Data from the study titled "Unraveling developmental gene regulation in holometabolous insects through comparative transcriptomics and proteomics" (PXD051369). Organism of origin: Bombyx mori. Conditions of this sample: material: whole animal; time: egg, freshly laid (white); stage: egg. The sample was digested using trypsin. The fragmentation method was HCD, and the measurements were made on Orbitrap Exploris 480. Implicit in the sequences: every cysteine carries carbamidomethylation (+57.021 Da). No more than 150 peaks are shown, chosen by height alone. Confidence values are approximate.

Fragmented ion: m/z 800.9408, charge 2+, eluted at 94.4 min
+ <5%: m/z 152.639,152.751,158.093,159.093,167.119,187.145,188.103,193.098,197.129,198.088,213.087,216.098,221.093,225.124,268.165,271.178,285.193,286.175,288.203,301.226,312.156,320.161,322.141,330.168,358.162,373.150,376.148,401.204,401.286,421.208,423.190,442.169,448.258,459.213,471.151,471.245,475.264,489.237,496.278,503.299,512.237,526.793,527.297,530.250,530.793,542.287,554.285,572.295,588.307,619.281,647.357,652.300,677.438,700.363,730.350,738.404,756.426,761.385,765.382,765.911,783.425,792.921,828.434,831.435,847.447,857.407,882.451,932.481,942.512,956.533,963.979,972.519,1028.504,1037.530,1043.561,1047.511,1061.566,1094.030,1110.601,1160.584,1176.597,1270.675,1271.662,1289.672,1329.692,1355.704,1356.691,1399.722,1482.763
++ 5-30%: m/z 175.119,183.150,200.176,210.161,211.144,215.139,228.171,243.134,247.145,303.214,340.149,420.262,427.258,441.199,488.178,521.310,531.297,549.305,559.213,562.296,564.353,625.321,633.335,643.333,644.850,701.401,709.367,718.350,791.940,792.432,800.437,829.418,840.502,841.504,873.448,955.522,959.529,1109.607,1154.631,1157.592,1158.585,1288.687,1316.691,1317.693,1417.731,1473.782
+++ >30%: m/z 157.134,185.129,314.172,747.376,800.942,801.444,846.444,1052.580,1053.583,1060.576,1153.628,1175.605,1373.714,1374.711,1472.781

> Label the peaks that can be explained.
y1 +R at 175.119, y2 +L at 288.203, y3 +L at 401.286, y4 +Y at 564.353, y5 +I at 677.438, y6 +Y at 840.502, y7 +D at 955.522, y8 +P at 1052.580, y8++ at 526.793, y9 +T at 1153.628, y10 +Y at 1316.691, y11 +G at 1373.714, y12 +V at 1472.781, b2 +KV at 228.171, b3 +G at 285.193, b4 +Y at 448.258, b5 +T at 549.305, b7 +PD at 761.385, b9 +YI at 1037.530, y1-NH3 at 158.093, y2-NH3 at 271.178, y11-H2O at 1355.704, b2-H2O at 210.161, b2-NH3 at 211.144, b3-NH3 at 268.165, b5-H2O at 531.297, a2 at 200.176, a4 at 420.262, a5 at 521.310, p-H2O++ at 791.940, p-NH3++ at 792.432, p++ at 800.942, int. VGY at 320.161, int. GYT at 322.141, int. PDY at 376.148, int. VGYT at 421.208, int. PDYI at 489.237, int. PDYIY at 652.300, int. PDYIYL at 765.382, y8++ isotope at 527.297, p++ isotope at 801.444, y6 isotope at 841.504, y7 isotope at 956.533, y8 isotope at 1053.583, y9 isotope at 1154.631, y10 isotope at 1317.693, y11 isotope at 1374.711, y12 isotope at 1473.782

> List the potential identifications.
KVGYTPDYIYLLR
Confidence in the match: very high
Other contenders: nothing close

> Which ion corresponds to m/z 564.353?
The signal at m/z 564.353 corresponds to y4, namely the last 4 residues (YLLR), charge 1+.

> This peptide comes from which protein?
Clathrin heavy chain (100233163, B7XFU6), residues 513 to 525.